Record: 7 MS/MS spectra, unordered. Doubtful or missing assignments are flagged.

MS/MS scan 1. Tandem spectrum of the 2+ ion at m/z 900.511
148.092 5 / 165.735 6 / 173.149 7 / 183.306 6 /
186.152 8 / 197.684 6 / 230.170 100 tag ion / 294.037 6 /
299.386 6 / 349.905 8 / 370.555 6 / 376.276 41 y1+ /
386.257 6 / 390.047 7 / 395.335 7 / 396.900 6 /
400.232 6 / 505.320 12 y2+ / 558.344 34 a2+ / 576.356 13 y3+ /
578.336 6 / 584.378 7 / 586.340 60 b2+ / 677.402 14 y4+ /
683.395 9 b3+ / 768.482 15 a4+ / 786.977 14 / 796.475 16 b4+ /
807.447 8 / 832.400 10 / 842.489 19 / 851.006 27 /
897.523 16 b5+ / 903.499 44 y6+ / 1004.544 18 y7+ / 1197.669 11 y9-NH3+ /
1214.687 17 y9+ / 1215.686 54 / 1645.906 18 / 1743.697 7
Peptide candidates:
1) (+229.16)-QK(+100.02)PITPETAEK(+229.16) | high
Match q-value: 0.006
Observed mass: 1799.007 Da
Stretches of unproven order: Q1-K2, P6-E7

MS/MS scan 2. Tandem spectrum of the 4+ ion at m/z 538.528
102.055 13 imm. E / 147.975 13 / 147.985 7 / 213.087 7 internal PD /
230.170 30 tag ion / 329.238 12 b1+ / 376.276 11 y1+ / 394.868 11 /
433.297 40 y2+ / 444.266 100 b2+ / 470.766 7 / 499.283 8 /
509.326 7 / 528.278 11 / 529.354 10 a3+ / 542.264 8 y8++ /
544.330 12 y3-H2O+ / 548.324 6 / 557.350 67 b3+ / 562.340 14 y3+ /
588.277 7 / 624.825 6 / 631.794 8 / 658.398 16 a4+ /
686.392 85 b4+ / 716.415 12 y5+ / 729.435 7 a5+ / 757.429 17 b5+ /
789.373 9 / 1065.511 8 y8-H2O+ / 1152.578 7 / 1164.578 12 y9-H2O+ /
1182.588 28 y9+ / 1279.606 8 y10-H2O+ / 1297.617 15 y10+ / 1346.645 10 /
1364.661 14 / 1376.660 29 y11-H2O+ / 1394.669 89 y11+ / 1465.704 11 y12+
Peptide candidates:
1) (+229.16)-VDIEAPDVSLEGPEGK(+229.16) with a calcium ion in place of two protons (+37.947 Da); the site is not settled | high
Observed mass: 2150.083 Da

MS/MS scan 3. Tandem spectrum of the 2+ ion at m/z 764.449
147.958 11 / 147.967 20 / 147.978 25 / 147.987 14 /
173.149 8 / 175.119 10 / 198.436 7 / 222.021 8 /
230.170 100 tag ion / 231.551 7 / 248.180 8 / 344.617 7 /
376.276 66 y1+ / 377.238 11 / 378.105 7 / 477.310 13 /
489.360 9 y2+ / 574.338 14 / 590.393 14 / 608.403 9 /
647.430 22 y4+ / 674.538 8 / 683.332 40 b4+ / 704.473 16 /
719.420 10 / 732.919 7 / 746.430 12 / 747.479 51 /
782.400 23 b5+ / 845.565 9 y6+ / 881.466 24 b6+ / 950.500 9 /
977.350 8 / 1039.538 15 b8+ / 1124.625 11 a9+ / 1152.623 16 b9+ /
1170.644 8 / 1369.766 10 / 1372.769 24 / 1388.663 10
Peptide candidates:
1) (+229.16)-QH(+15.99)GDVVSAIK(+229.16) | moderate
Observed mass: 1526.883 Da

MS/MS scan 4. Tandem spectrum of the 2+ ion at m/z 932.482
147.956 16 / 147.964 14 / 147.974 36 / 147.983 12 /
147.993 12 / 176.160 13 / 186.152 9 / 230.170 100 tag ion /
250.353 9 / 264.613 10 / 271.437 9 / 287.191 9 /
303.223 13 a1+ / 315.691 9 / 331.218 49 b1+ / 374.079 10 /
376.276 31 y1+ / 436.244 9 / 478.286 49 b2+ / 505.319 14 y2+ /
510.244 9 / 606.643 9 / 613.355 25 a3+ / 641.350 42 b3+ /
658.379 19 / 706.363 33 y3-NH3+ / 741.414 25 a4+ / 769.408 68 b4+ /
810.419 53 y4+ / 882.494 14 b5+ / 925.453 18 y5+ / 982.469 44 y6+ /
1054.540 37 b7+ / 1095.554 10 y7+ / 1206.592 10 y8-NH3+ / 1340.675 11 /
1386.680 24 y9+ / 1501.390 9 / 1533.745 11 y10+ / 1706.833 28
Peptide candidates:
1) (+229.16)-TFYQIGDSW(+31.99)EK(+229.16) | high
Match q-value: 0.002
Observed mass: 1862.949 Da
Stretches of unproven order: S8-W9

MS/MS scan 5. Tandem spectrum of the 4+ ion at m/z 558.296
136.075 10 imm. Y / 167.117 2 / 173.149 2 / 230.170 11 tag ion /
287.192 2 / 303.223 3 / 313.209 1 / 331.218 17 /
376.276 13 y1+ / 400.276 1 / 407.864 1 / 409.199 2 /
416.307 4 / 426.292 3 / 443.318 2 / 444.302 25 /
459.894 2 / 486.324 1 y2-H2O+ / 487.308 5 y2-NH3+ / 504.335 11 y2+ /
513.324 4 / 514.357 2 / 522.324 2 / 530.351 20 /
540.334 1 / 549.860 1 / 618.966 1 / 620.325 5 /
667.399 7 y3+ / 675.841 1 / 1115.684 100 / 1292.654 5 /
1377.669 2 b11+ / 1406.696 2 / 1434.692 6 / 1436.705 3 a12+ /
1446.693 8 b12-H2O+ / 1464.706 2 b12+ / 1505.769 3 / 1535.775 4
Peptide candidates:
1) (+229.16)-FQDIGPQAPVGSVYQK(+229.16) plus a calcium ion in place of two protons (+37.947 Da), site not determined | low
Observed mass: 2229.155 Da

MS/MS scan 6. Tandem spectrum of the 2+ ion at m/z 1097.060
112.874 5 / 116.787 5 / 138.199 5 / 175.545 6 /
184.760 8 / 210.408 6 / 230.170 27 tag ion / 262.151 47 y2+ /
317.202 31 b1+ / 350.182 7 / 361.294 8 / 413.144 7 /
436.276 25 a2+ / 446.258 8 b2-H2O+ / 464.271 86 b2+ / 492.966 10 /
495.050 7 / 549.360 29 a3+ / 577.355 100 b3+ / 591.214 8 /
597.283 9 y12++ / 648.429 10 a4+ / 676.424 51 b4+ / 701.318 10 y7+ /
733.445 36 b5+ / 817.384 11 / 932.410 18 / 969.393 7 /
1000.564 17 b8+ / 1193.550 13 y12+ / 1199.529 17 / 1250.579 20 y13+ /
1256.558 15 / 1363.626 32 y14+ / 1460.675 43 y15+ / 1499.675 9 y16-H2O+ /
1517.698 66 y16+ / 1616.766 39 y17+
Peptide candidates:
1) (+229.16)-SFIVGPP(+15.99)GPP(+15.99)GPQGPP(+15.99)GDSR | low
Observed mass: 2192.105 Da

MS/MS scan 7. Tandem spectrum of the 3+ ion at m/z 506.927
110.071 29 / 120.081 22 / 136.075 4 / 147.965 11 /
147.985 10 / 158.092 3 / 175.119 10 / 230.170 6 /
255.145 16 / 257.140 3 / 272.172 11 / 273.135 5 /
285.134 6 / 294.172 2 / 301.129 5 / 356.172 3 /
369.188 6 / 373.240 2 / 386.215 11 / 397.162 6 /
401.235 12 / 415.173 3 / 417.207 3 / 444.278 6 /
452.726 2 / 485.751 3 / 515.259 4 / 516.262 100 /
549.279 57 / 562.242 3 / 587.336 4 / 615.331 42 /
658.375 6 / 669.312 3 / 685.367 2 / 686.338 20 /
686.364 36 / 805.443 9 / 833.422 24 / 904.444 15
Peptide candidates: unidentified
Observed mass: 1517.759 Da

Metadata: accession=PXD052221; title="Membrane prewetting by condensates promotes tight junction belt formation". Material from Canis lupus familiaris was analysed. Time-resolved APEX2 proximity proteomics of ZO-1 in MDCK-II cells after a calcium switch, to follow how tight junction composition changes during belt assembly. Samples are compared with the calcium-depleted state (time zero) using TMT10plex labelling. Enzyme used for proteolysis: trypsin. Note that the instrument was Orbitrap Fusion Lumos.